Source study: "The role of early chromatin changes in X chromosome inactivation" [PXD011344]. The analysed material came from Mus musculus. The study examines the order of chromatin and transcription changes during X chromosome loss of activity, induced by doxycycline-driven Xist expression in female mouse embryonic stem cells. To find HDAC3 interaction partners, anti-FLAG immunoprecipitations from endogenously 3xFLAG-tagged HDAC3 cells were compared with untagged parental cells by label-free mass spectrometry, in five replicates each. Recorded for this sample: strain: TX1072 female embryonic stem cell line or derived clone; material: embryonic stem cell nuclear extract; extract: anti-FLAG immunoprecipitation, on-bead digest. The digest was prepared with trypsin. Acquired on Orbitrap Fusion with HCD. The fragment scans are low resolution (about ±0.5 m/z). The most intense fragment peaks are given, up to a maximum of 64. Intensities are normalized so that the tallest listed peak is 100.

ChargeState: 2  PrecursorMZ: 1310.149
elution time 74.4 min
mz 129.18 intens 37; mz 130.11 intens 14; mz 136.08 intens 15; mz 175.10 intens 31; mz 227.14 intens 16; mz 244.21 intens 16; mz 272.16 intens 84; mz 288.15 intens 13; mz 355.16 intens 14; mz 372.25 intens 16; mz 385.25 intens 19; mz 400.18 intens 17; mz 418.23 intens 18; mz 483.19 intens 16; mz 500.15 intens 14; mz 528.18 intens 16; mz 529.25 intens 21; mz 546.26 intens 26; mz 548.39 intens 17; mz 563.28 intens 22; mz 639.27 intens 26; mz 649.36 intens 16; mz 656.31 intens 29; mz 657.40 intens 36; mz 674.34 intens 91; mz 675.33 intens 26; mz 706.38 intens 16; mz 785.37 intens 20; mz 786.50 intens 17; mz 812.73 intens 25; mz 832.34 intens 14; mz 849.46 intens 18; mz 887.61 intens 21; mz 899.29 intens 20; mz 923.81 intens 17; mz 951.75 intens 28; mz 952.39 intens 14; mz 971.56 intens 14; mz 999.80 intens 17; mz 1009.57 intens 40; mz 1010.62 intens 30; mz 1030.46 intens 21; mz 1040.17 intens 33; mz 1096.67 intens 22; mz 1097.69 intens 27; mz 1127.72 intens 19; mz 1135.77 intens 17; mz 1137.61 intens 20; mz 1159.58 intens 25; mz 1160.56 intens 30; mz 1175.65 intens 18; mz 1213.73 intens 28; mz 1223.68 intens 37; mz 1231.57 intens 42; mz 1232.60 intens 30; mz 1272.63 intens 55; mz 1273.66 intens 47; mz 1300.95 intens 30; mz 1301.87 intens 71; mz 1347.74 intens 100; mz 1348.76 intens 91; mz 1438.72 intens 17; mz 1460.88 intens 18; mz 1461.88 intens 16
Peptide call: SSKDQQPQMELPLQGCSITYIPR
Probability: 0.99
Molecular formula: C112H183N31O37S2
Theoretical neutral mass: 2618.2833 Da
Intensity explained: 53%
Cleavages seen: 14 of 22
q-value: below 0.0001
Organism: Mus musculus
Residues the ladder does not order: S1-D4, P7-M9, P12-L13, S17-I18, P22-R23
Labelled peaks:
mz 129.18 intens 37 [n/a]; mz 130.11 intens 14 [n/a]; mz 136.08 intens 15 [immonium Y]; mz 175.10 intens 31 [y1 or b2]; mz 227.14 intens 16 [n/a]; mz 244.21 intens 16 [n/a]; mz 272.16 intens 84 [y2]; mz 288.15 intens 13 [n/a]; mz 355.16 intens 14 [n/a]; mz 372.25 intens 16 [n/a]; mz 385.25 intens 19 [y3]; mz 400.18 intens 17 [b4-18]; mz 418.23 intens 18 [b4]; mz 483.19 intens 16 [n/a]; mz 500.15 intens 14 [n/a]; mz 528.18 intens 16 [b5-18]; mz 529.25 intens 21 [b5-17]; mz 546.26 intens 26 [b5]; mz 548.39 intens 17 [y4]; mz 563.28 intens 22 [n/a]; mz 639.27 intens 26 [n/a]; mz 649.36 intens 16 [y5]; mz 656.31 intens 29 [b6-18]; mz 657.40 intens 36 [b6-17]; mz 674.34 intens 91 [b6]; mz 675.33 intens 26 [b6 M+1]; mz 706.38 intens 16 [n/a]; mz 785.37 intens 20 [n/a]; mz 786.50 intens 17 [n/a]; mz 812.73 intens 25 [n/a]; mz 832.34 intens 14 [n/a]; mz 849.46 intens 18 [y7]; mz 887.61 intens 21 [n/a]; mz 899.29 intens 20 [n/a]; mz 923.81 intens 17 [n/a]; mz 951.75 intens 28 [n/a]; mz 952.39 intens 14 [y8]; mz 971.56 intens 14 [n/a]; mz 999.80 intens 17 [n/a]; mz 1009.57 intens 40 [y9]; mz 1010.62 intens 30 [y9 M+1]; mz 1030.46 intens 21 [b9]; mz 1040.17 intens 33 [n/a]; mz 1096.67 intens 22 [n/a]; mz 1097.69 intens 27 [n/a]; mz 1127.72 intens 19 [n/a]; mz 1135.77 intens 17 [n/a]; mz 1137.61 intens 20 [y10]; mz 1159.58 intens 25 [b10]; mz 1160.56 intens 30 [n/a]; mz 1175.65 intens 18 [n/a]; mz 1213.73 intens 28 [n/a]; mz 1223.68 intens 37 [n/a]; mz 1231.57 intens 42 [n/a]; mz 1232.60 intens 30 [n/a]; mz 1272.63 intens 55 [b11]; mz 1273.66 intens 47 [b11 M+1]; mz 1300.95 intens 30 [n/a]; mz 1301.87 intens 71 [n/a]; mz 1347.74 intens 100 [y12]; mz 1348.76 intens 91 [y12 M+1]; mz 1438.72 intens 17 [n/a]; mz 1460.88 intens 18 [y13]; mz 1461.88 intens 16 [y13 M+1]